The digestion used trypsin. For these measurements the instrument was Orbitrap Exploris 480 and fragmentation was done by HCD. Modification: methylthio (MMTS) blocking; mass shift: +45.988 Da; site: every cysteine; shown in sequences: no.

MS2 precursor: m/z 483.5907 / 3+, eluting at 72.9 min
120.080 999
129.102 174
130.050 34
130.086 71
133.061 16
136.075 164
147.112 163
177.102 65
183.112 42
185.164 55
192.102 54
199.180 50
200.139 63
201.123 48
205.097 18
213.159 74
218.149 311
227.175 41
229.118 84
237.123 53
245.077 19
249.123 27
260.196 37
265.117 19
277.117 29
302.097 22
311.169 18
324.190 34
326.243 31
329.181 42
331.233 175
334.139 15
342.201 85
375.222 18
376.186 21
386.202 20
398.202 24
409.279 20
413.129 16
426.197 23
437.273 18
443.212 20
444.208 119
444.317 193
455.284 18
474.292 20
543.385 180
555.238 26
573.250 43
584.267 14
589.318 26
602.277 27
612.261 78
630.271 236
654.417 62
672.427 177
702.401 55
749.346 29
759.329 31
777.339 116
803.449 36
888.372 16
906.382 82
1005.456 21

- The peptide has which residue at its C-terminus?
  Lysine, written K.

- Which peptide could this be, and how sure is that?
  1. KAEDEGFEVLIAK (confidence 99%)

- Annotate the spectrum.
  m/z 120.08: immonium F
m/z 218.15: y2
m/z 630.27: b6
m/z 444.32: y4
m/z 543.39: y5
m/z 672.43: y6
m/z 331.23: y3
m/z 129.10: y1-H2O
m/z 147.11: y1
m/z 444.21: b4
m/z 777.34: b7
m/z 342.20: EVL internal
m/z 229.12: EV internal
m/z 906.38: b8
m/z 612.26: b6-H2O
m/z 213.16: VL internal
m/z 130.09: y1-NH3
m/z 177.10: GF-CO internal
m/z 200.14: b2
m/z 654.42: y6-H2O
m/z 185.16: VL-CO internal
m/z 199.18: LI-CO internal
m/z 201.12: y2-NH3
m/z 573.25: b5
m/z 329.18: b3
m/z 183.11: b2-NH3
m/z 227.18: LI internal
m/z 324.19: EVL-H2O internal
m/z 326.24: VLI internal
m/z 759.33: b7-H2O
m/z 749.35: a7
m/z 277.12: FE internal
m/z 249.12: FE-CO internal
m/z 602.28: a6
m/z 555.24: b5-H2O
m/z 426.20: b4-H2O
m/z 302.10: DEG internal
m/z 1005.46: b9
m/z 376.19: FEV internal
m/z 245.08: ED internal
m/z 455.28: EVLI internal
m/z 205.10: GF internal
m/z 311.17: b3-H2O
m/z 888.37: b8-H2O
m/z 334.14: EGF internal
Further peaks fit a co-eluting peptide: YTLDVDLK (2+), giving y2 260.20, b2 265.12, y3 375.22, y4 474.29, y5 589.32, y6 702.40, y7 803.45